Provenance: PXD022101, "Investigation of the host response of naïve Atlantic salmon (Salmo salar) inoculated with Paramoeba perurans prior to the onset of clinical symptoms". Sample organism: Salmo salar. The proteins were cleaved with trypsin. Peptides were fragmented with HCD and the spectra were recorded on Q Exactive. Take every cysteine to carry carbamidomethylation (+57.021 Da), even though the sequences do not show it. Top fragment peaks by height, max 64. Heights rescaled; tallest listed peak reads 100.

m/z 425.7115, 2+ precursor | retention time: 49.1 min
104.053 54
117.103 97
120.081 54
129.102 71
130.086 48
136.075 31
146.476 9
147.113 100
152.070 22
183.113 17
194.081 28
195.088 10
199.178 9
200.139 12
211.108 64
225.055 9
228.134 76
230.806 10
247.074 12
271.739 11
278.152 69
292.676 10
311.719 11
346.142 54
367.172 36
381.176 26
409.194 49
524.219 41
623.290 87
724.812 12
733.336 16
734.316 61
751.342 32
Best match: VQVDMMK
Match confidence: 99%
Also possible: none
Modified residues: none; Calculated monoisotopic mass: 849.4088 Da; Precursor error: -0.5 ppm; Matched intensity: 71%; Backbone bonds with an ion: 6 of 6; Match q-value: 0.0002; Species: Salmo salar; Precursor neutral mass: 849.408 Da; Order not fixed by the main ion series: none
Assignments: 104.053 = M immonium; 129.102 = y_1-H2O+; 130.086 = y_1-NH3+; 147.113 = y_1+; 200.139 = a_2+; 211.108 = b_2-NH3+; 228.134 = b_2+; 247.074 = int DM; 278.152 = y_2+; 346.142 = int VDM; 367.172 = y_6-H2O++; 409.194 = y_3+; 524.219 = y_4+; 623.290 = y_5+; 733.336 = y_6-H2O+; 734.316 = y_6-NH3+; 751.342 = y_6+